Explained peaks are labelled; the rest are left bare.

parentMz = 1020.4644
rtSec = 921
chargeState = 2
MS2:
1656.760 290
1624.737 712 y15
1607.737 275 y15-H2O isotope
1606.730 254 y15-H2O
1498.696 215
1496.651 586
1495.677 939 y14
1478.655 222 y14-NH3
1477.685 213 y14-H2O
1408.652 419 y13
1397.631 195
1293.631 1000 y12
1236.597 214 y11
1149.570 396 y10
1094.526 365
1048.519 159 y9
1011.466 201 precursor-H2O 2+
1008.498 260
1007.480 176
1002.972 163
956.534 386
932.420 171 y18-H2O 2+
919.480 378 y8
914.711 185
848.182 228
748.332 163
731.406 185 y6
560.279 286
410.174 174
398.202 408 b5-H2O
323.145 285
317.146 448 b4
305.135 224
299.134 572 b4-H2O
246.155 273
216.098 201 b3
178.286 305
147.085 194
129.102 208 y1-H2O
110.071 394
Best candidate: TGGTVESDGSTESTGRLEEK
Assignment confidence: high
Formula: C80H134N24O38
Theoretical neutral mass: 2038.9291 Da
Precursor error: -7.3 ppm
Bonds covered: 11 of 19
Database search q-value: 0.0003
Residues whose order the peaks leave open: T1-G3, S13-T14, G15-K20

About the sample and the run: Digested with trypsin. Run on Orbitrap Fusion Lumos, fragmented with HCD.